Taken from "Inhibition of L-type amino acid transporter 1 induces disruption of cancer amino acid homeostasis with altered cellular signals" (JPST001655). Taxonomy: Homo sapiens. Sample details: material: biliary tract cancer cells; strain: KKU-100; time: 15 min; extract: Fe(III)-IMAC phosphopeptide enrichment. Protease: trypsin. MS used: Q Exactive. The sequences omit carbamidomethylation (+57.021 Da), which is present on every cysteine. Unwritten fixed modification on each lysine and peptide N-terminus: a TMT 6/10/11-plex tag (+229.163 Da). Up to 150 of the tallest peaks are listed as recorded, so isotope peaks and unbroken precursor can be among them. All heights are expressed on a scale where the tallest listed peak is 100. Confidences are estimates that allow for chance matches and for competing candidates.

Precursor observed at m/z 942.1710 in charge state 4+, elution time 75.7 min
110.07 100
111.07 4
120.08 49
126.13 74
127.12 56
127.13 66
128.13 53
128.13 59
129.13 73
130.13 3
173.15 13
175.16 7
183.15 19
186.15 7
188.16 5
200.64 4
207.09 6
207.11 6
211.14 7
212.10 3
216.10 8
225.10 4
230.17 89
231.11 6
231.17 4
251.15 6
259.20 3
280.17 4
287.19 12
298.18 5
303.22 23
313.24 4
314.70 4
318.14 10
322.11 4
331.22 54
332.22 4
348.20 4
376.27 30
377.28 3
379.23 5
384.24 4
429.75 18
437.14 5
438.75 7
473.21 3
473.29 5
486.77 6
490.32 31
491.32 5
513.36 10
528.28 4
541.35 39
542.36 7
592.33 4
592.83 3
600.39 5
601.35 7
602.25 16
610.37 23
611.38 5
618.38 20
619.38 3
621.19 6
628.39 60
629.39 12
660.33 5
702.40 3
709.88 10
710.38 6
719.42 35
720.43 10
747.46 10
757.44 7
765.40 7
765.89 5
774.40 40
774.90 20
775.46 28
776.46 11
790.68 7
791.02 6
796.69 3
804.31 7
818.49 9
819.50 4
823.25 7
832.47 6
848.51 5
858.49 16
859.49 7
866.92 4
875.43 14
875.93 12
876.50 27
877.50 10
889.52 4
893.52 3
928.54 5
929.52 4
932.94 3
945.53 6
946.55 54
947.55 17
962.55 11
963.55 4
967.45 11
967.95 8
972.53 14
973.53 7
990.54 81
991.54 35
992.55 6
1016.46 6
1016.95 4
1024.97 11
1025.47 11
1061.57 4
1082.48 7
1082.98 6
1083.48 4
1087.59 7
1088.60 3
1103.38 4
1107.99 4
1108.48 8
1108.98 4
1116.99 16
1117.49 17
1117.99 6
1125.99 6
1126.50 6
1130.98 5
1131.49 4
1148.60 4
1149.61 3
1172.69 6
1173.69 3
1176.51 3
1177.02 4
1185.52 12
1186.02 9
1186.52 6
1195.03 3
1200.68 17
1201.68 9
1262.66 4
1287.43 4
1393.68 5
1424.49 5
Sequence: TPLSFTNPLHS(ph)DDS(ph)DSDERNSDGAVTQNK, 0.98
Formula: C144[13C]8H241N41[15N]2O64P2 | Precursor error: -1.6 ppm | Matched intensity: 83% | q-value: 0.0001 | Protein's organism: Homo sapiens | Measured neutral mass: 3764.655 Da | Stretches of unproven order: P2-L3, H10-S14, S16-D17
Peak assignments:
H immonium: 110.07
H immonium 13C: 111.07
F immonium: 120.08
tag reporter: 126.13
tag reporter: 127.12
tag reporter: 127.13
tag reporter: 128.13
tag reporter: 128.13
tag reporter: 129.13
tag reporter: 130.13
internal PL-CO: 183.15
internal PL: 211.14
internal NP: 212.10
internal TN: 216.10
intact tag: 230.17
intact tag 13C: 231.17
internal LH: 251.15
internal PLS-H2O: 280.17
internal PLS: 298.18
a1: 303.22
b1: 331.22
b1 13C: 332.22
internal PLH: 348.20
y1: 376.27
y1 13C: 377.28
internal RNSD: 473.21
y2-NH3: 473.29
y2: 490.32
y2 13C: 491.32
a3: 513.36
b3: 541.35
b3 13C: 542.36
a4: 600.39
y3-NH3: 601.35
b4-H2O: 610.37
b4-H2O 13C: 611.38
y3: 618.38
y3 13C: 619.38
b4: 628.39
b4 13C: 629.39
internal PLSFTN: 660.33
y4-NH3: 702.40
y11²⁺: 709.88
y11²⁺ 13C: 710.38
y4: 719.42
y4 13C: 720.43
a5: 747.46
b5-H2O: 757.44
y12-H2O²⁺: 765.40
y12-H2O²⁺ 13C: 765.89
y12²⁺: 774.40
y12²⁺ 13C: 774.90
b5: 775.46
b5 13C: 776.46
y5: 818.49
y5 13C: 819.50
a6: 848.51
b6-H2O: 858.49
b6-H2O 13C: 859.49
y14-NH3²⁺: 866.92
y14²⁺: 875.43
y14²⁺ 13C: 875.93
b6: 876.50
b6 13C: 877.50
y6: 889.52
y7-H2O: 928.54
y7-NH3: 929.52
y15²⁺: 932.94
y7: 946.55
y7 13C: 947.55
a7: 962.55
a7 13C: 963.55
y16-H3PO4²⁺: 967.45
y16-H3PO4²⁺ 13C: 967.95
b7-H2O: 972.53
b7-H2O 13C: 973.53
b7: 990.54
b7 13C: 991.54
b7 13C2: 992.55
y17-H3PO4²⁺: 1024.97
y17-H3PO4²⁺ 13C: 1025.47
y8: 1061.57
y18-H3PO4²⁺: 1082.48
y18-H3PO4²⁺ 13C: 1082.98
y18-H3PO4²⁺ 13C2: 1083.48
b8: 1087.59
b8 13C: 1088.60
y9: 1148.60
y9 13C: 1149.61
a9: 1172.69
a9 13C: 1173.69
b9: 1200.68
b9 13C: 1201.68
y10: 1262.66